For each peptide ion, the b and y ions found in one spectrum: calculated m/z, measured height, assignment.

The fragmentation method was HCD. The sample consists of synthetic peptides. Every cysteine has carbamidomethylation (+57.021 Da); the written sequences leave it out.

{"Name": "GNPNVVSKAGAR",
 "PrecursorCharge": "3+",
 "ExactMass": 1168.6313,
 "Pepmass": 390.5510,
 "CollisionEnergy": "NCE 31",
 "mz": [172.07, 175.12, 187.61, 246.16, 251.66, 295.17, 303.18, 344.71, 374.21, 394.24, 434.24, 451.26, 499.79, 502.31, 589.34, 688.41, 787.48, 901.52],
 "intensity": [43, 41, 3, 4, 8, 22, 43, 27, 82, 17, 4, 33, 55, 23, 100, 95, 37, 23],
 "label": ["b(2)", "y(1)", "y(4)++", "y(2)", "y(5)++", "y(6)++", "y(3)", "y(7)++", "y(4)", "y(8)++", "b(9)++", "y(9)++", "y(10)++", "y(5)", "y(6)", "y(7)", "y(8)", "y(9)"]}

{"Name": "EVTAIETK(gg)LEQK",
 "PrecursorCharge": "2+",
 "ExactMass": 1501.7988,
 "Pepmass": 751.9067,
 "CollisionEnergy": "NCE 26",
 "mz": [147.11, 229.12, 275.17, 330.17, 401.20, 404.21, 514.29, 517.30, 551.81, 587.33, 637.85, 643.33, 687.39, 744.38, 759.44, 860.48, 986.52, 989.53, 1099.60, 1102.61, 1173.65, 1228.64, 1274.70],
 "intensity": [12, 16, 10, 14, 31, 14, 16, 16, 12, 9, 54, 9, 5, 3, 19, 43, 3, 100, 3, 53, 28, 4, 30],
 "label": ["y(1)", "b(2)", "y(2)", "b(3)", "b(4)", "y(3)", "b(5)", "y(4)", "y(8)++", "y(9)++", "y(10)++", "b(6)", "y(11)++", "b(7)", "y(5)", "y(6)", "b(8)", "y(7)", "b(9)", "y(8)", "y(9)", "b(10)", "y(10)"]}

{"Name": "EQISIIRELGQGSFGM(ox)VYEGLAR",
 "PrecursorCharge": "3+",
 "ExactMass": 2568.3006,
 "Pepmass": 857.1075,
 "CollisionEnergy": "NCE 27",
 "mz": [175.12, 246.16, 258.11, 371.19, 416.26, 477.74, 506.25, 545.30, 579.78, 651.81, 708.37, 744.35, 779.91, 807.44, 808.43, 943.46, 954.47, 969.54, 1000.01, 1011.49, 1056.55, 1082.62, 1100.06, 1139.64, 1156.61, 1158.56, 1245.59, 1267.70, 1302.61, 1411.75, 1487.69],
 "intensity": [15, 19, 56, 27, 38, 8, 12, 31, 12, 8, 100, 23, 8, 56, 33, 33, 21, 12, 48, 83, 35, 35, 96, 15, 90, 27, 21, 15, 25, 10, 10],
 "label": ["y(1)", "y(2)", "b(2)", "b(3)", "y(4)", "y(8)++", "y(9)++", "y(5)", "y(10)++", "y(12)++", "y(6)", "y(14)++", "b(14)++", "y(7)", "b(15)++", "y(17)++", "y(8)", "b(8)", "y(18)++", "y(9)", "y(19)++", "b(9)", "y(20)++", "b(10)", "y(21)++", "y(10)", "y(11)", "b(11)", "y(12)", "b(13)", "y(14)"]}

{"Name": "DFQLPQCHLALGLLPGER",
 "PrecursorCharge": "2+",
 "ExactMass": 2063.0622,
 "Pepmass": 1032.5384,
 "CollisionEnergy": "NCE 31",
 "mz": [175.12, 263.10, 391.16, 458.24, 504.25, 571.32, 668.36, 741.43, 780.92, 837.46, 854.51, 925.55, 975.02, 1038.63, 1139.53, 1175.69, 1335.72, 1560.83],
 "intensity": [23, 15, 50, 46, 12, 12, 8, 19, 100, 19, 12, 27, 12, 15, 15, 23, 12, 100],
 "label": ["y(1)", "b(2)", "b(3)", "y(4)", "b(4)", "y(5)", "y(12)++", "y(7)", "y(14)++", "y(15)++", "y(8)", "y(9)", "y(17)++", "y(10)", "b(9)", "y(11)", "y(12)", "y(14)"]}

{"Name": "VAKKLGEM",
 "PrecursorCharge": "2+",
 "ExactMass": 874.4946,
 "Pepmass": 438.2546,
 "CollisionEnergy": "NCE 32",
 "mz": [150.06, 171.11, 353.20, 363.73, 388.72, 427.30, 540.39, 577.30, 705.40, 726.45, 776.43],
 "intensity": [40, 30, 13, 5, 70, 13, 7, 67, 100, 8, 91],
 "label": ["y(1)", "b(2)", "y(6)++", "b(7)++", "y(7)++", "b(4)", "b(5)", "y(5)", "y(6)", "b(7)", "y(7)"]}

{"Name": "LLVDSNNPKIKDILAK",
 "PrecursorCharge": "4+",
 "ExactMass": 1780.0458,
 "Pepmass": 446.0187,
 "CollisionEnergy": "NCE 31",
 "mz": [147.11, 218.15, 227.18, 326.24, 331.23, 380.58, 441.27, 444.32, 513.34, 528.30, 559.34, 570.36, 627.38, 670.90, 728.41, 777.95, 1139.71],
 "intensity": [20, 27, 33, 2, 17, 4, 3, 14, 2, 2, 9, 73, 7, 45, 100, 15, 5],
 "label": ["y(1)", "y(2)", "b(2)", "b(3)", "y(3)", "y(10)+++", "b(4)", "y(4)", "y(9)++", "b(5)", "y(5)", "y(10)++", "y(11)++", "y(12)++", "y(13)++", "y(14)++", "y(10)"]}

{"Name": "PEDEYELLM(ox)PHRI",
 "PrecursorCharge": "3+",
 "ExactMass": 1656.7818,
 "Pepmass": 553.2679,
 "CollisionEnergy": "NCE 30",
 "mz": [132.10, 227.10, 261.66, 288.20, 335.18, 342.13, 391.72, 425.26, 448.26, 471.17, 512.78, 522.31, 594.32, 634.24, 658.84, 669.35, 716.35, 763.28, 780.87, 782.43, 876.36, 895.52, 989.45, 1024.56],
 "intensity": [2, 10, 14, 7, 9, 10, 4, 7, 3, 12, 1, 100, 4, 9, 1, 30, 6, 31, 4, 12, 27, 5, 5, 3],
 "label": ["y(1)", "b(2)", "y(4)++", "y(2)", "y(5)++", "b(3)", "y(6)++", "y(3)", "y(7)++", "b(4)", "y(8)++", "y(4)", "y(9)++", "b(5)", "y(10)++", "y(5)", "y(11)++", "b(6)", "y(12)++", "y(6)", "b(7)", "y(7)", "b(8)", "y(8)"]}

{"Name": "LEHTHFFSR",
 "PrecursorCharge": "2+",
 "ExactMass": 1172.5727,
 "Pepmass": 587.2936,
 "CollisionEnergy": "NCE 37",
 "mz": [175.12, 243.13, 262.15, 347.18, 380.19, 397.70, 409.22, 466.23, 481.24, 530.75, 556.29, 618.30, 693.35, 765.37, 794.39, 931.45, 1060.50],
 "intensity": [26, 4, 9, 9, 26, 7, 23, 20, 5, 4, 59, 2, 100, 1, 89, 24, 3],
 "label": ["y(1)", "b(2)", "y(2)", "y(5)++", "b(3)", "y(6)++", "y(3)", "y(7)++", "b(4)", "y(8)++", "y(4)", "b(5)", "y(5)", "b(6)", "y(6)", "y(7)", "y(8)"]}

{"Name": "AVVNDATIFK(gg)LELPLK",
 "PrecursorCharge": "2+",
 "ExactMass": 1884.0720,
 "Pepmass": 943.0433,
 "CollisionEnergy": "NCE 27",
 "mz": [147.11, 171.11, 270.18, 357.25, 384.22, 470.33, 499.25, 570.29, 599.38, 671.34, 712.46, 751.43, 784.42, 808.46, 857.99, 954.60, 1101.67, 1214.75, 1286.71, 1315.80, 1386.84, 1415.75, 1501.86, 1528.84, 1615.91, 1714.97],
 "intensity": [18, 28, 18, 88, 7, 31, 17, 12, 28, 8, 28, 8, 14, 37, 50, 39, 100, 49, 10, 57, 34, 10, 22, 21, 23, 7],
 "label": ["y(1)", "b(2)", "b(3)", "y(3)", "b(4)", "y(4)", "b(5)", "b(6)", "y(5)", "b(7)", "y(6)", "y(12)++", "b(8)", "y(13)++", "y(14)++", "y(7)", "y(8)", "y(9)", "b(11)", "y(10)", "y(11)", "b(12)", "y(12)", "b(13)", "y(13)", "y(14)"]}